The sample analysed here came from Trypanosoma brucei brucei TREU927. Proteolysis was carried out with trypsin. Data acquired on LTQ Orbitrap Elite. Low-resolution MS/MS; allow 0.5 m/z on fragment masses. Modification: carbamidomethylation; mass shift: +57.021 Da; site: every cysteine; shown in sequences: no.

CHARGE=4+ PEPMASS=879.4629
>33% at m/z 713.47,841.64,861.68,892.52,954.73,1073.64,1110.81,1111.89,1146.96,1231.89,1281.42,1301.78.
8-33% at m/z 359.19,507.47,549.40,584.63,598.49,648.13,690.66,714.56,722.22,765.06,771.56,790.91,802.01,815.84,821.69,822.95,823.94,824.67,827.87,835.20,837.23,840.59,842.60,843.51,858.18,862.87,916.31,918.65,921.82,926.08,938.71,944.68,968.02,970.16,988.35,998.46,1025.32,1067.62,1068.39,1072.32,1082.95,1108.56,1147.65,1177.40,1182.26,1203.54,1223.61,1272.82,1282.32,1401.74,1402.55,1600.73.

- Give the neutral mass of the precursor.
  The calculation (m/z − 1.00728) × 4 returns 3513.822 Da.

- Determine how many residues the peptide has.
  The peptide is 32 residues long.

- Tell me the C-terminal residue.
  Lysine, symbol K.

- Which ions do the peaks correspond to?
  598.49,y6-H2O or b11++
648.13,b12++
713.47,y7
714.56,y7 iso1
771.56,b14++
824.67,y8-NH3
837.23,b15++
840.59,y16++
841.64,y8
842.60,y8 iso1
918.65,b16++
954.73,y9
968.02,b17++
1025.32,b18++ or y28+++
1067.62,y19++
1110.81,y11
1111.89,y11 iso1
1146.96,b20++
1203.54,b21++
1231.89,b22++
1281.42,b23++
1402.55,y26++

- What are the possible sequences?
  LEEAIRPTTALVSCMYVNNEIGVIQPIGEIGK (high)